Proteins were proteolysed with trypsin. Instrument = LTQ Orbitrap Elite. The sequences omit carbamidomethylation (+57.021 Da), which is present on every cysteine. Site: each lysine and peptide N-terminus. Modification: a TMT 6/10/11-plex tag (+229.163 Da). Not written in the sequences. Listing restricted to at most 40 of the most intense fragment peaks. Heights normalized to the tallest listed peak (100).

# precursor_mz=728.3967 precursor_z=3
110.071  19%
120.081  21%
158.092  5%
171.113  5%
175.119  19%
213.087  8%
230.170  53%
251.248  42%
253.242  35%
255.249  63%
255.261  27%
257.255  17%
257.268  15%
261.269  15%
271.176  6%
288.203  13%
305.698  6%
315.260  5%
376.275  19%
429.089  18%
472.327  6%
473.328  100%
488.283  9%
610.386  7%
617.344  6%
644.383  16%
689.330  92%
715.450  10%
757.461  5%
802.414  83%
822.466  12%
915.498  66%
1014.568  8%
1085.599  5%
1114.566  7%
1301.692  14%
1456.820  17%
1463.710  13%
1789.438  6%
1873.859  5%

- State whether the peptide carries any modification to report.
  Nope.

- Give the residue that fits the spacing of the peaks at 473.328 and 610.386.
  Here the gap is 137.058, a match for histidine (H) with its residue mass of 137.059.

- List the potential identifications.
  {"QSEDILVAEFPDHPK": "firm, 99%"}

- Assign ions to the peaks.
  immonium H at 110.07 | immonium F at 120.08 | internal VA at 171.11 | internal PD at 213.09 | whole tag at 230.17 | y3^2 at 305.70 | y1 at 376.28 | y2 at 473.33 | y3 at 610.39 | b4 at 689.33 | b5 at 802.41 | y5 at 822.47 | b6 at 915.50 | b7 at 1014.57 | b8 at 1085.60

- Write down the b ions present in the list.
  b4, b5, b6, b7 and b8.

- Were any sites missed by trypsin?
  No missed cleavages.